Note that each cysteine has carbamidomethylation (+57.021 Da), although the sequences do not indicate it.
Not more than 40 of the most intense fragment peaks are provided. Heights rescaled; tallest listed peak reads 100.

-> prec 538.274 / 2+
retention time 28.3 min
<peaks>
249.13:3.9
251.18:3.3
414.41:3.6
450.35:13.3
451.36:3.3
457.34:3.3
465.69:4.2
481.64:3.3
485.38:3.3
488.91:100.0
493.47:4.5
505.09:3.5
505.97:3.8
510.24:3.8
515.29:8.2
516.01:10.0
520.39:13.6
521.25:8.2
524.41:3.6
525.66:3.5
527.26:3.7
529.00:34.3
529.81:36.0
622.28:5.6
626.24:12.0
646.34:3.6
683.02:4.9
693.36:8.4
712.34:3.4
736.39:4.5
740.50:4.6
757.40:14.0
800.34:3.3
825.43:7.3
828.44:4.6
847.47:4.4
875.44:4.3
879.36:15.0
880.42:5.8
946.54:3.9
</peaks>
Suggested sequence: VPGEAGDVGFK
Probability correct: 99%
Alternatives: nothing close
PTMs: none | Elemental formula: C48H74N12O16 | Theoretical neutral mass: 1074.5346 Da | Explained intensity: 51% | Source protein: phenylalanine--tRNA ligase (CHLRE_09g389430v5, A8J168) | Taxon: Chlamydomonas reinhardtii
Peak assignments: y10++ at 488.91, parent-H2O++ at 529.00, y9 at 879.36, y4 at 450.35, b7 at 626.24, y7 at 693.36, y9 isotope at 880.42, y6 at 622.28, y4 isotope at 451.36

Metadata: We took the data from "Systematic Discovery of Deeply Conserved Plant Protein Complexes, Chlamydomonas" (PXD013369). The sample comes from Chlamydomonas reinhardtii. Co-fractionation mass spectrometry (CF-MS) of Chlamydomonas reinhardtii native protein extracts, used to find conserved plant protein complexes. Whole-organism extract of strain UTEX 90 was separated by size exclusion and by ion exchange chromatography. An attempted nuclear extract of the cell-wall-less strain UTEX 2337 was separated by size exclusion. Each fraction was analysed by LC-MS/MS. The sample: run type: fraction series; material: whole cells; fraction: 50. The protein sample was treated with trypsin for digestion. Fragmentation = CID. Expect fragment mass errors of up to 0.5 m/z.